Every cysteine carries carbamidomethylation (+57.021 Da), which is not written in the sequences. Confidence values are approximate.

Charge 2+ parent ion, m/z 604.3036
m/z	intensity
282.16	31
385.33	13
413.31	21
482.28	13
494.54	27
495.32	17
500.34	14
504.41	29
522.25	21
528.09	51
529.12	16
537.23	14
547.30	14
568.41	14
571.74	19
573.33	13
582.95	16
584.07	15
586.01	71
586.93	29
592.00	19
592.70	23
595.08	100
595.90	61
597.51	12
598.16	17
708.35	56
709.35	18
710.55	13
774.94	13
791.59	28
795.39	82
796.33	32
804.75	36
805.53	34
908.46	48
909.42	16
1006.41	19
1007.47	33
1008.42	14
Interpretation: VTVISGETGCGK
Confidence: fairly high
Modifications: only the fixed ones | Theoretical neutral mass: 1206.5914 Da | Precursor mass error: +1.0 ppm | Bonds covered: 5 of 11 | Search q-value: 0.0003 | Neutral mass: 1206.593 Da | Stretches of unproven order: V1-T2, G6-E7, T8-K12
Peak assignments:
282.16	31	b3-H2O+
385.33	13	a4+
413.31	21	b4+
482.28	13	b5-H2O+
494.54	27	n/a
495.32	17	n/a
500.34	14	b5+
504.41	29	y10++
522.25	21	y5+
528.09	51	n/a
529.12	16	n/a
537.23	14	n/a
547.30	14	n/a
568.41	14	n/a
571.74	19	n/a
573.33	13	n/a
582.95	16	n/a
584.07	15	n/a
586.01	71	n/a
586.93	29	n/a
592.00	19	n/a
592.70	23	n/a
595.08	100	precursor-H2O++
595.90	61	n/a
597.51	12	n/a
598.16	17	n/a
708.35	56	y7+
709.35	18	y7+ iso1
710.55	13	n/a
774.94	13	n/a
791.59	28	n/a
795.39	82	y8+
796.33	32	y8+ iso1
804.75	36	n/a
805.53	34	n/a
908.46	48	y9+
909.42	16	y9+ iso1
1006.41	19	n/a
1007.47	33	y10+
1008.42	14	y10+ iso1

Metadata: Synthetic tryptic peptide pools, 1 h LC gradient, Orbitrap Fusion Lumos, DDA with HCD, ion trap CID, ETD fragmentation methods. Sample details: run type: standard; material: synthetic tryptic peptide pool. Fragmentation = CID. Fragment masses are of low resolution, good to about 0.5 m/z. Source: synthetic peptides.